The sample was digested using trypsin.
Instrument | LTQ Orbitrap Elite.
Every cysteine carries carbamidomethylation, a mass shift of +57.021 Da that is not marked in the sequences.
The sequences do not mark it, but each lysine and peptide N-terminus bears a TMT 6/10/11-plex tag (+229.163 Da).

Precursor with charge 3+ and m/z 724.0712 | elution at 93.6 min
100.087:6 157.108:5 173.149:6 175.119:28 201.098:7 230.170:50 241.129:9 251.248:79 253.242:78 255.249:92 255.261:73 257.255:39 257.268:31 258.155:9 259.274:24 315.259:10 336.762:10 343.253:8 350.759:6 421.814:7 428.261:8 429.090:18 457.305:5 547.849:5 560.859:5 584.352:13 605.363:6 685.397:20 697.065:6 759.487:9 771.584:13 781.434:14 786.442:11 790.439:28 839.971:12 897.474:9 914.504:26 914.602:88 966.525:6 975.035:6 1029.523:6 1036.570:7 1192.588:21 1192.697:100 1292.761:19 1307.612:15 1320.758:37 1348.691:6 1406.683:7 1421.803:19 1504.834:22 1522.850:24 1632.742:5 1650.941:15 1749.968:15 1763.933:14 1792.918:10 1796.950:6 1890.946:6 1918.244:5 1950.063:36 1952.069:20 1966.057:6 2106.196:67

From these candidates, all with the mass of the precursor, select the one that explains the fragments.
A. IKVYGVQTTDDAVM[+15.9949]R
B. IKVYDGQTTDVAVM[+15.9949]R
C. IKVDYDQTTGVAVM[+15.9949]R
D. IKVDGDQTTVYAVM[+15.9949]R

C, i.e. IKVDYDQTTGVAVM[+15.9949]R.

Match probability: 0.99
Matched peaks:
175.119  y1
343.253  b1
350.759  b2^2
914.602  b4
1192.697  b6
1320.758  b7
1421.803  b8
1522.850  b9
790.439  b10^2
839.971  b11^2
1749.968  b12
157.108  y1-H2O
258.155  y2-CH4SO
428.261  y4-CH4SO
584.352  y6-CH4SO
685.397  y7-CH4SO
786.442  y8-CH4SO
914.504  y9-CH4SO
1192.588  y11-CH4SO
1406.683  y13-CH4SO
1504.834  b9-H2O
781.434  b10-H2O^2
315.259  a1
771.584  a3
1292.761  a7
230.170  cleaved tag